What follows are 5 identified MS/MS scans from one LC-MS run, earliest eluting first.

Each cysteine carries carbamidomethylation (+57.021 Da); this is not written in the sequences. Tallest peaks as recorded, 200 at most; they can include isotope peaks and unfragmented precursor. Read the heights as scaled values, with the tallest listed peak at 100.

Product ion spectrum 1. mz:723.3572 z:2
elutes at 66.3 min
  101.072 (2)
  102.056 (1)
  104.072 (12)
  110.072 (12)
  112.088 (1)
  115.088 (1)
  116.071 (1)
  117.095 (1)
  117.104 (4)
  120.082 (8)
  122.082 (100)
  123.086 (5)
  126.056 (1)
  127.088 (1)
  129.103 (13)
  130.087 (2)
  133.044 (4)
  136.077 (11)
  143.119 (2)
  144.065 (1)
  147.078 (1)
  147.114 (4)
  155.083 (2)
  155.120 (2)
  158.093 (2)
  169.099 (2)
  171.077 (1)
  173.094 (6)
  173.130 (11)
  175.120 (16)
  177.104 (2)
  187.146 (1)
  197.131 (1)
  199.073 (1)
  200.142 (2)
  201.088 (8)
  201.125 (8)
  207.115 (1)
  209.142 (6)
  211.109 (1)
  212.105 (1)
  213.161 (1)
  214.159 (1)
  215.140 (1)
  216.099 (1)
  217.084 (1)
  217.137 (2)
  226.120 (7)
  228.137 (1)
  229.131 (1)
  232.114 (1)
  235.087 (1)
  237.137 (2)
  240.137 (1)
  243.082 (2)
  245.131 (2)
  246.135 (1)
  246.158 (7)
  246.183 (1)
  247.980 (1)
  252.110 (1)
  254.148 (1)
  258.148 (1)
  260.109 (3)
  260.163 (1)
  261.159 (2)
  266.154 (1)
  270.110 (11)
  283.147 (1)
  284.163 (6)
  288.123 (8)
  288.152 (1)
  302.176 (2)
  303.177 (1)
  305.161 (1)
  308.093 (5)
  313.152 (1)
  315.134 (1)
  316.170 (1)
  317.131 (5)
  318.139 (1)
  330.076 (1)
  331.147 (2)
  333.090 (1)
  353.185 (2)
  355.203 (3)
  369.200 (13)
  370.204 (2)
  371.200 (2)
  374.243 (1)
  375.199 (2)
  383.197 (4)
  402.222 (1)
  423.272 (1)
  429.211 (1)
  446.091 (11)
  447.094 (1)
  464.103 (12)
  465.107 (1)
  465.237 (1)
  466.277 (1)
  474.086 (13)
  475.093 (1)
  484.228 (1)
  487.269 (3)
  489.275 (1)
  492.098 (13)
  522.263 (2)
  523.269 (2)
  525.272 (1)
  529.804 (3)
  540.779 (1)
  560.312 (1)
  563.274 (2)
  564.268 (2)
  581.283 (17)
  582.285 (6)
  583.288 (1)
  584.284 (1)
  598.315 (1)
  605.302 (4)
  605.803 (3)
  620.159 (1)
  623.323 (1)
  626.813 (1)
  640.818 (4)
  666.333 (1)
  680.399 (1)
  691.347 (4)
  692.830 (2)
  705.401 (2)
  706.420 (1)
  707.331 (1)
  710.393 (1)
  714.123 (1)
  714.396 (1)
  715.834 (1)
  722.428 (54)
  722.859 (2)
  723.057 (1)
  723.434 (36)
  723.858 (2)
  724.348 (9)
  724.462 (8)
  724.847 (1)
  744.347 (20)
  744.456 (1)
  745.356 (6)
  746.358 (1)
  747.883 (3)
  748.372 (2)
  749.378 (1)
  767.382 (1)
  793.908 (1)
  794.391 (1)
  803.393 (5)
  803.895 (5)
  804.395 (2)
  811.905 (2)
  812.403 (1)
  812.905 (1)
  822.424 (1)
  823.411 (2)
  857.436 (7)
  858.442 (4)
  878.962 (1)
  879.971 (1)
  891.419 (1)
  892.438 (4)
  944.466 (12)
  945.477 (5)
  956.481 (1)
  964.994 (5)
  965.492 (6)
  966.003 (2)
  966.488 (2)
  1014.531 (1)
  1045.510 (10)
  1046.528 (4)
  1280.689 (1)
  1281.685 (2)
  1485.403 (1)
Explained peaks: y1 +R at 175.120, y3 +GH at 369.200, y4 +D at 484.228, y5 +P at 581.283, y6 +Y at 744.347, y7 +I at 857.436, y8 +S at 944.466, y9 +T at 1045.510, y11^2 +SL at 623.323, b2 +AE at 201.088, b3 +S at 288.123, y1-NH3 at 158.093, y5-H2O at 563.274, b3-H2O at 270.110, b4-H2O at 383.197, a2 at 173.094, internal SLT-H2O at 284.163, internal SLT at 302.176, internal TSIY at 465.237, imm(E) at 102.056, imm(H) at 110.072, imm(R-NH3) at 112.088, imm(Y) at 136.077, y3 iso1 at 370.204, y5 iso1 at 582.285, y5 iso2 at 583.288, y6 iso1 at 745.356, y6 iso2 at 746.358, y7 iso1 at 858.442, y8 iso1 at 945.477
Proposed sequence: AESLTSIYPDGHR, very strong
Calculated mass: 1444.6947 Da

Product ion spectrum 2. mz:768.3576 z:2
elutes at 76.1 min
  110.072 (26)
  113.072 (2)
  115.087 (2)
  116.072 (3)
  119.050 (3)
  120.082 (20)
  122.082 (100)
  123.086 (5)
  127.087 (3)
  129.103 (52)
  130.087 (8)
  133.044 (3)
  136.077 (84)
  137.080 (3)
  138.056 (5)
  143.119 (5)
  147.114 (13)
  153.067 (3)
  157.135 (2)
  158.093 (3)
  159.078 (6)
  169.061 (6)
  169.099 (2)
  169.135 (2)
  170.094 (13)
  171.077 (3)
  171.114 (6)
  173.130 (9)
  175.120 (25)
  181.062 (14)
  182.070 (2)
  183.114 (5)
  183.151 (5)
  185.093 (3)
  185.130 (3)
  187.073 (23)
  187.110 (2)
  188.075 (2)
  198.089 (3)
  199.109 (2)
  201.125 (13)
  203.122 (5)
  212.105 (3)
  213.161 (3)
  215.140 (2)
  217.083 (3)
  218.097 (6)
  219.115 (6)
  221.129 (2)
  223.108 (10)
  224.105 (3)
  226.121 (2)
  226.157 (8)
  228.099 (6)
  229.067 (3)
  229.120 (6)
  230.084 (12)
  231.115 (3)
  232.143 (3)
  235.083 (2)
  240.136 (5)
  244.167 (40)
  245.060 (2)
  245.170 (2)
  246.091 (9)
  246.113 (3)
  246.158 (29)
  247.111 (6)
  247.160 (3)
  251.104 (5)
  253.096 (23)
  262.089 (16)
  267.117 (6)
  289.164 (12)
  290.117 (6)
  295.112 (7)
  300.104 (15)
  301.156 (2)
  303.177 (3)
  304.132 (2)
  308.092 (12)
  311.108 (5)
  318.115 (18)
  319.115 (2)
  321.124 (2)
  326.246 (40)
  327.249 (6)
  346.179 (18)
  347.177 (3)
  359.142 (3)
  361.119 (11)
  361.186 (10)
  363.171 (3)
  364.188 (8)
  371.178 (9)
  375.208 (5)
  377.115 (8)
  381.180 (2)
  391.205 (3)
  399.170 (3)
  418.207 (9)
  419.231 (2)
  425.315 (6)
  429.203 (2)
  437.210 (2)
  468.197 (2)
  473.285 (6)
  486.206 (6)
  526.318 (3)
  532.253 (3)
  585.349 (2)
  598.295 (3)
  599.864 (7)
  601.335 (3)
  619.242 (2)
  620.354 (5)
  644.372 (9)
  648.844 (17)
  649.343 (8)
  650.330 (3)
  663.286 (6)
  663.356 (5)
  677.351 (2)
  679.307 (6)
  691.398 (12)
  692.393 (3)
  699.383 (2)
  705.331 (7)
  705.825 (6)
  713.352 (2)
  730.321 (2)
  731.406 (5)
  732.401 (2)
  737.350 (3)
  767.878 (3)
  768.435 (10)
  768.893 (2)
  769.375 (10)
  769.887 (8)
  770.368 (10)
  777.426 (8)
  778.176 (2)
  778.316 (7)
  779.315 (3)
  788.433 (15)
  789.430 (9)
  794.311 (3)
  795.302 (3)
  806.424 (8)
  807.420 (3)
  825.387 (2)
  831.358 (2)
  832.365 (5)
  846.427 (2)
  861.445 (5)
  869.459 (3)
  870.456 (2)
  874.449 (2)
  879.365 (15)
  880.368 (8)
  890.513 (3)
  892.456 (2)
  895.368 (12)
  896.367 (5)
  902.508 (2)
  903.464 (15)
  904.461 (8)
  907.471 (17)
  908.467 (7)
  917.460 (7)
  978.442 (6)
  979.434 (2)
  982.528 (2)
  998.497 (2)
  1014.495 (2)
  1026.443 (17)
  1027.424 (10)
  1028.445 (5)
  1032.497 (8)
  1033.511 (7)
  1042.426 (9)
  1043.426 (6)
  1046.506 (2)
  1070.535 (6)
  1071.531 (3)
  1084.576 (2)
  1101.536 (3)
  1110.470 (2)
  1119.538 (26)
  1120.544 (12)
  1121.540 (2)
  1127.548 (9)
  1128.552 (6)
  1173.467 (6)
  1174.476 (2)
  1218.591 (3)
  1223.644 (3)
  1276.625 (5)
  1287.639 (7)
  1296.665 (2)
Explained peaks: y1 +R at 175.120, y2 +A at 246.158, y3 +D at 361.186, y6 +GLL at 644.372, y7 +S at 731.406, y8 +G at 788.433, y9 +D at 903.464, y10 +E at 1032.497, y11 +S at 1119.538, b2 +EG at 187.073, b3 +M at 318.115, y1-NH3 at 158.093, y10-H2O at 1014.495, y11-H2O at 1101.536, b2-H2O at 169.061, b3-H2O at 300.104, b4-H2O at 399.170, b5-H2O at 486.206, a2 at 159.078, a3 at 290.117, b2 iso1 at 188.075, y2 iso1 at 247.160, y8 iso1 at 789.430, y9 iso1 at 904.461, y11 iso1 at 1120.544, y11 iso2 at 1121.540
Proposed sequence: EGMVSEDGSGLLDAR, very strong
Calculated mass: 1534.6933 Da
Organism: Ixodes scapularis
Probable co-eluting peptide: LSYM[Oxidation]FTDMNEGGR, 2+, precursor 768.83. Ions: b2 at 201.125, y2 at 232.143, y3 at 289.164, b3 at 364.188, y4 at 418.207, y5 at 532.253, y7 at 778.316, y8 at 879.365, y9 at 1026.443

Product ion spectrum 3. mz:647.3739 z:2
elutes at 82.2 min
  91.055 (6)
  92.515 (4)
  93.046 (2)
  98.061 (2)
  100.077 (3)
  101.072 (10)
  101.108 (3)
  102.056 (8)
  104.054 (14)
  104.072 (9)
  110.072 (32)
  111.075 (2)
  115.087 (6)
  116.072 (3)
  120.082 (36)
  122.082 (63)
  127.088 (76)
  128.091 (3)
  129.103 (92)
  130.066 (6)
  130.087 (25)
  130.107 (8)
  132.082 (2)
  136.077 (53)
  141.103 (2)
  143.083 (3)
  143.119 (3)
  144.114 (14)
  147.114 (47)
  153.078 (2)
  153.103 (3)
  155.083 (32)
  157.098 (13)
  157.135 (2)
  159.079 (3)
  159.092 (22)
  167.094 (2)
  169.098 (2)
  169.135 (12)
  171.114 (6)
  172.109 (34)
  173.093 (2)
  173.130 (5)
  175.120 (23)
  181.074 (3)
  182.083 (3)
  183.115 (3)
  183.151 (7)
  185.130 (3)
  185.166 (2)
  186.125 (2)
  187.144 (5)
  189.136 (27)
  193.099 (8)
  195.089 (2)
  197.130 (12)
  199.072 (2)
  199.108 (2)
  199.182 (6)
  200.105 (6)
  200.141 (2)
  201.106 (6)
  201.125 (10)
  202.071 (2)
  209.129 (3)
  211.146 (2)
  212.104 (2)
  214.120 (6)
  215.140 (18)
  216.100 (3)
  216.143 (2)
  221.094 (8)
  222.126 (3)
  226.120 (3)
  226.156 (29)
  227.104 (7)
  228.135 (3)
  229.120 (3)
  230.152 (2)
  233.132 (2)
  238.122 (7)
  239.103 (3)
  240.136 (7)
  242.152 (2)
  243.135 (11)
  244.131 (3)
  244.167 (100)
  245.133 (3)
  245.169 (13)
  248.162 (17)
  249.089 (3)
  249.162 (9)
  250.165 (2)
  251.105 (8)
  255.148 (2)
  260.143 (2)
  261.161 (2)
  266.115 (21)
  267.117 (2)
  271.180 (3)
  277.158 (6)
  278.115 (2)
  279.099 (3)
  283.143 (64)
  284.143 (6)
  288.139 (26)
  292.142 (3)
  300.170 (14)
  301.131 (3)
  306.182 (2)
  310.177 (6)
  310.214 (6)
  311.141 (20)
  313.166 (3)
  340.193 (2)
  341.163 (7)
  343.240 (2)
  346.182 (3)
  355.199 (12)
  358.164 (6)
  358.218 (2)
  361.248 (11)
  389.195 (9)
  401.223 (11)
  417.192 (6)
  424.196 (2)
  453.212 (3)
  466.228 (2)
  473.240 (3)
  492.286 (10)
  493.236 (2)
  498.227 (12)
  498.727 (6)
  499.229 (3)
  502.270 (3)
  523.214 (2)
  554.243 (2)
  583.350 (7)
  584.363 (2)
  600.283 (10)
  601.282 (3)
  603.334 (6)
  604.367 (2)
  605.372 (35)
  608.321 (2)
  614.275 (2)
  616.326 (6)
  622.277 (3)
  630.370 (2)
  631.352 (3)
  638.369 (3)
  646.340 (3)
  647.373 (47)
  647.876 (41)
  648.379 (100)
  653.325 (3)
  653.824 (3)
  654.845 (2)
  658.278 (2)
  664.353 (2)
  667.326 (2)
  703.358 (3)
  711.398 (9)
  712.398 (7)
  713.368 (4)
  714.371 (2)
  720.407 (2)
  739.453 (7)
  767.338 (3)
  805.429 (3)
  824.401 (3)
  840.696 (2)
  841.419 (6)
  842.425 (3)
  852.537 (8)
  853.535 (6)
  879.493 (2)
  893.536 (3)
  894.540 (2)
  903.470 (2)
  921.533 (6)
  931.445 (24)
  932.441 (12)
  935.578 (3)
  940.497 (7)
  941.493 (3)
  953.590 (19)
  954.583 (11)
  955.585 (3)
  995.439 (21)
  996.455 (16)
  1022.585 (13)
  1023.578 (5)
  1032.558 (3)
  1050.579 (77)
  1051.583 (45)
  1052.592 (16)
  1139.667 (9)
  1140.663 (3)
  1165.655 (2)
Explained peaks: y1 +K at 147.114, y2 +P at 244.167, y5 +PLE at 583.350, y6 +R at 739.453, y7 +L at 852.537, y8 +T at 953.590, y9 +W at 1139.667, b2 +GP at 155.083, b3 +W at 341.163, b6 +TLR at 711.398, b8 +PL at 921.533, b9 +E at 1050.579, y1-H2O at 129.103, y1-NH3 at 130.087, y2-H2O at 226.156, y3-H2O at 355.199, y8-H2O at 935.578, b4-H2O at 424.196, a2 at 127.088, a3 at 313.166, a8 at 893.536, a9 at 1022.585, prec-H2O^2 at 638.369, prec^2 at 647.373, internal WTL at 401.223, imm(K) at 101.108, imm(E) at 102.056, imm(W) at 159.092, a2 iso1 at 128.091, y1-H2O iso1 at 130.107, y2 iso1 at 245.169, prec^2 iso1 at 647.876, b6 iso1 at 712.398, y7 iso1 at 853.535, a8 iso1 at 894.540, b9 iso1 at 1051.583, b9 iso2 at 1052.592, y9 iso1 at 1140.663
Proposed sequence: GPWTLRPLEPK, very strong
Calculated mass: 1292.7241 Da
Organism: Ixodes scapularis

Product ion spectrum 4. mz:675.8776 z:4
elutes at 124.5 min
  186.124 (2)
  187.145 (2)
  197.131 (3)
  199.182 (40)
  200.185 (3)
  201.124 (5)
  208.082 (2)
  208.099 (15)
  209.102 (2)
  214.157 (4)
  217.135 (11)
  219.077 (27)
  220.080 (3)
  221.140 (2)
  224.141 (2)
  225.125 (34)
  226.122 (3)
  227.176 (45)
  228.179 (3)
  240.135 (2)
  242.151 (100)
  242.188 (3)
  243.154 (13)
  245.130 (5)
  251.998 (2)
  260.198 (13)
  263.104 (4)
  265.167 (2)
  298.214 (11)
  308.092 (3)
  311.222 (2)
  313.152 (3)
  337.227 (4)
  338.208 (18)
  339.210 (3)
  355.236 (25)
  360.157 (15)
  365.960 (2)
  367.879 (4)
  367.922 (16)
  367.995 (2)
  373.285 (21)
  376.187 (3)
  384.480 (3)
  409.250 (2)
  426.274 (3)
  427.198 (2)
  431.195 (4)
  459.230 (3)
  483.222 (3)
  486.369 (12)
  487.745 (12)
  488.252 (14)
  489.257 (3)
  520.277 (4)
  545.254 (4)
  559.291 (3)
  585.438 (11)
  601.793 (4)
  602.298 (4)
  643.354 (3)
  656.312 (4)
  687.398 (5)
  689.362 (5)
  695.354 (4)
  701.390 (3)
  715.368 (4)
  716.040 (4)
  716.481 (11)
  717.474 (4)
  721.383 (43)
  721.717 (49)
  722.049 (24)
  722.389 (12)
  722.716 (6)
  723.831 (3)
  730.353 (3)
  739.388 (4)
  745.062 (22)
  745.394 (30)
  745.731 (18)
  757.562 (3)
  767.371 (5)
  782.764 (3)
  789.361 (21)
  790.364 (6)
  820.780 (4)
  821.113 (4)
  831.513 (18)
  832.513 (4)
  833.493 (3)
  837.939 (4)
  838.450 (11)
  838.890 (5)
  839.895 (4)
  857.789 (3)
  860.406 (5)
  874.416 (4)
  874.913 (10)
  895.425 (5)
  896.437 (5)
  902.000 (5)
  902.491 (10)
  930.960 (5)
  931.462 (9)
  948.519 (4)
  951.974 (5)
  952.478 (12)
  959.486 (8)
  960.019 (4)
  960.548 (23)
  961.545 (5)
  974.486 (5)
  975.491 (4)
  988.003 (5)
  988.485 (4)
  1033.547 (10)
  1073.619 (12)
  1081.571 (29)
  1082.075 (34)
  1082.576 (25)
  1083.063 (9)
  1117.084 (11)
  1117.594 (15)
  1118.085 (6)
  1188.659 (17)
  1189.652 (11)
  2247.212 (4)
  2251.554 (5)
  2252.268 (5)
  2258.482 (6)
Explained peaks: y2 +IK at 260.198, y3 +L at 373.285, y3^2 at 187.145, y4 +I at 486.369, y5 +V at 585.438, y6 +M at 716.481, y7 +D at 831.513, y8 +E at 960.548, y9 +L at 1073.619, y10 +D at 1188.659, y12^2 +GK at 687.398, y14^2 +WD at 837.939, y15^2 +K at 902.000, y18^2 +PFD at 1081.571, y18^3 at 721.383, y19^2 +A at 1117.084, y19^3 at 745.062, y20^3 +L at 782.764, b2 +LQ at 242.151, b3 +L at 355.236, y2-H2O at 242.188, b2-H2O at 224.141, b2-NH3 at 225.125, b3-H2O at 337.227, b3-NH3 at 338.208, a2 at 214.157, internal GK at 186.124, internal LL-CO at 199.182, internal PF-CO at 217.135, internal LL at 227.176, internal PF at 245.130, internal FD at 263.104, internal LLA at 298.214, internal PFD at 360.157, internal QLLA at 426.274, internal APFD at 431.195, internal DMVI at 459.230, internal PFDK at 488.252, internal PFDKWD at 789.361, internal LL-CO iso1 at 200.185, internal LL iso1 at 228.179, b2 iso1 at 243.154, b3-NH3 iso1 at 339.210, internal PFDK iso1 at 489.257, y18^3 iso1 at 721.717, y18^3 iso2 at 722.049, y18^3 iso3 at 722.389, y19^3 iso1 at 745.394, y19^3 iso2 at 745.731, internal PFDKWD iso1 at 790.364, y7 iso1 at 832.513, y8 iso1 at 961.545, y18^2 iso1 at 1082.075, y18^2 iso2 at 1082.576, y19^2 iso1 at 1117.594, y10 iso1 at 1189.652
Proposed sequence: LQLLAPFDKWDGKDLEDMVILIK, very strong
Calculated mass: 2699.4608 Da
Organism: Ixodes scapularis

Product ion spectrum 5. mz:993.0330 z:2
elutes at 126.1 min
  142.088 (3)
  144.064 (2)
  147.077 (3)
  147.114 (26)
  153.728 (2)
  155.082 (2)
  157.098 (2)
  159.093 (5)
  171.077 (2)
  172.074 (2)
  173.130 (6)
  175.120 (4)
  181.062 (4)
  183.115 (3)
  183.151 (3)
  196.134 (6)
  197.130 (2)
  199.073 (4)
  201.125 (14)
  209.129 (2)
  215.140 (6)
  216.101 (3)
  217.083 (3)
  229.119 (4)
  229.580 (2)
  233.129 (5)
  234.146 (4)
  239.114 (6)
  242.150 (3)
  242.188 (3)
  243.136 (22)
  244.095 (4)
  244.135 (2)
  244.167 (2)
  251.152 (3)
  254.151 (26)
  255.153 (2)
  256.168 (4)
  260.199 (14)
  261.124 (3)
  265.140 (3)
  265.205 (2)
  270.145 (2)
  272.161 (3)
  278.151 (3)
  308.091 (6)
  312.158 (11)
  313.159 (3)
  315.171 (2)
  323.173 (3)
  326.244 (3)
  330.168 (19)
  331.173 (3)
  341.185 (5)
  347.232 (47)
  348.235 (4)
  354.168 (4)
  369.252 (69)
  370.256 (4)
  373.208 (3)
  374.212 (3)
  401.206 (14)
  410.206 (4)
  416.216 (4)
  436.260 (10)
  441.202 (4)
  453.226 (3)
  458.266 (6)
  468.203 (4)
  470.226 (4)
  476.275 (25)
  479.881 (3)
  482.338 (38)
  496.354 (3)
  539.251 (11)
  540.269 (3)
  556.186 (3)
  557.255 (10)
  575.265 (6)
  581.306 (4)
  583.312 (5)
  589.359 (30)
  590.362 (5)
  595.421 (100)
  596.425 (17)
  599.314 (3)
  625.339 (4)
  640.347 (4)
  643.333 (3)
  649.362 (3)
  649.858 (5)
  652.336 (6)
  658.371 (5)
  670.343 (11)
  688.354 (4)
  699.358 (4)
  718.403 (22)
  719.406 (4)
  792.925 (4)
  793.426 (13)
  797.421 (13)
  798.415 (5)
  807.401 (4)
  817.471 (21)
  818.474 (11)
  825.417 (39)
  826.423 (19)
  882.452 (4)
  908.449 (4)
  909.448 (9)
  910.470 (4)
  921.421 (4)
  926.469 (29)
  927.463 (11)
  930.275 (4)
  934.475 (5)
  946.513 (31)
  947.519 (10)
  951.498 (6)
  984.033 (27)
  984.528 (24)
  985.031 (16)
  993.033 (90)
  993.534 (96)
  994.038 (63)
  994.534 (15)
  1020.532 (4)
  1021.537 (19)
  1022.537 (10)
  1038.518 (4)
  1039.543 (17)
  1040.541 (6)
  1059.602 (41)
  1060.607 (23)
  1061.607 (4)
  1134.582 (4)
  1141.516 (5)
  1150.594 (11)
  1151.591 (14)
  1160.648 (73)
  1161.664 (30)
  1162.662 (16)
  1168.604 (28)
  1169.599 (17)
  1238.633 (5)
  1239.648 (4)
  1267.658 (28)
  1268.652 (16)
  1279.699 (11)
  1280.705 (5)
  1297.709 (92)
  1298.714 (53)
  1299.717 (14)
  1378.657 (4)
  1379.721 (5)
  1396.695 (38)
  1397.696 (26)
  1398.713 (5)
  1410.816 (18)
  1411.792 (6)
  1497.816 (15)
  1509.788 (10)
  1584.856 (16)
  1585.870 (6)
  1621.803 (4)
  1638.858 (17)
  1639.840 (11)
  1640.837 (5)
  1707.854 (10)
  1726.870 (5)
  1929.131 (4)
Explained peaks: y1 +K at 147.114, y2 +L at 260.199, y3 +S at 347.232, y4 +E at 476.275, y5 +I at 589.359, y6 +E at 718.403, y7 +V at 817.471, y8 +E at 946.513, y9 +L at 1059.602, y10 +T at 1160.648, y11 +H at 1297.709, y11^2 at 649.362, y13 +SL at 1497.816, y14 +S at 1584.856, y14^2 at 792.925, b3 +ASL at 272.161, b4 +E at 401.206, b6 +SS at 575.265, b7 +L at 688.354, b8 +H at 825.417, b9 +T at 926.469, b10 +L at 1039.543, b11 +E at 1168.604, b12 +V at 1267.658, b13 +E at 1396.695, b14 +I at 1509.788, y2-H2O at 242.188, y4-H2O at 458.266, y11-H2O at 1279.699, y11-H2O^2 at 640.347, b3-H2O at 254.151, b5-H2O at 470.226, b6-H2O at 557.255, b7-H2O at 670.343, b8-H2O at 807.401, b9-H2O at 908.449, b10-H2O at 1021.537, b16-H2O at 1707.854, a3 at 244.167, a4 at 373.208, a8 at 797.421, prec-H2O^2 at 984.033, prec^2 at 993.033, internal SL-CO at 173.130, internal SL-H2O at 183.115, internal TL-H2O at 197.130, internal ES-H2O at 199.073, internal SL at 201.125, internal TL at 215.140, internal ES at 217.083, internal EV at 229.119, internal HT at 239.114, internal LE at 243.136, internal LH at 251.152, internal SLE-H2O at 312.158, internal SLE at 330.168, b3-H2O iso1 at 255.153, internal SLE-H2O iso1 at 313.159, internal SLE iso1 at 331.173, y3 iso1 at 348.235, y5 iso1 at 590.362, y11^2 iso1 at 649.858, y6 iso1 at 719.406, y7 iso1 at 818.474, b8 iso1 at 826.423, y8 iso1 at 947.519, prec-H2O^2 iso1 at 984.528, prec-H2O^2 iso2 at 985.031, prec^2 iso1 at 993.534, prec^2 iso2 at 994.038, prec^2 iso3 at 994.534, b10-H2O iso1 at 1022.537, b10 iso1 at 1040.541, y9 iso1 at 1060.607, y9 iso2 at 1061.607, b11 iso1 at 1169.599, b12 iso1 at 1268.652, y11-H2O iso1 at 1280.705, y11 iso1 at 1298.714, y11 iso2 at 1299.717, b13 iso1 at 1397.696, y14 iso1 at 1585.870
Proposed sequence: ASLESSLHTLEVEIESLK, very strong
Calculated mass: 1984.0365 Da

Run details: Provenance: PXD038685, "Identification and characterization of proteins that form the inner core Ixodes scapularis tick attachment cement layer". Species listed for the study: Ixodes scapularis and Oryctolagus cuniculus. The sample: extract: urea protein extract, trypsin digest. Enzyme: trypsin. The peptides were measured on Q Exactive HF.